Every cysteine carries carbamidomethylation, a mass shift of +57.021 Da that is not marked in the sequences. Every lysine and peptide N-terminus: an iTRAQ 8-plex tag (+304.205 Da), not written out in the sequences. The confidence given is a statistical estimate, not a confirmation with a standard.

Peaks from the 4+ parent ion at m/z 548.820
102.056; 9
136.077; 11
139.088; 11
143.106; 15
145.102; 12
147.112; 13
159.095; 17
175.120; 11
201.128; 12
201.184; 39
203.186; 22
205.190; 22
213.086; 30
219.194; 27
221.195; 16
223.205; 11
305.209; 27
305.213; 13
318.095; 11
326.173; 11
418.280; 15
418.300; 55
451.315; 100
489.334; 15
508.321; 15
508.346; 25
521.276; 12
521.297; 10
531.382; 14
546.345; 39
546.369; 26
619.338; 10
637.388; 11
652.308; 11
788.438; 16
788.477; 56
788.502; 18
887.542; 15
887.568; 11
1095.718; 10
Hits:
1) LAGLEVLSDDPDLVK | highly likely, 90%
PTMs: only the fixed ones | Monoisotopic mass: 2191.2561 Da | Bond coverage: 6 of 14 | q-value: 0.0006 | Protein: Tudor domain-containing protein 7 (TDRD7, A0ABI7WQS6) | Organism: Felis catus | Residues the ladder does not order: L4-E5, L7-V14
Marked peaks:
451.315,y1
418.300,b1
489.334,b2
546.345,b3
788.477,b5
887.542,b6
305.209,cleaved tag

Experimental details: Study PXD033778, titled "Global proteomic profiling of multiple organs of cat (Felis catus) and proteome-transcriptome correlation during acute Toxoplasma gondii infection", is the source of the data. Source organism: Felis catus. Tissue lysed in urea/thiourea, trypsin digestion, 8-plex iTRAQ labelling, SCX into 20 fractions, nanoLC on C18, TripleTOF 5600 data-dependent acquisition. The sample: time: 7 days post-infection. Proteins were cut into peptides with trypsin. Analysis was carried out on TripleTOF 5600.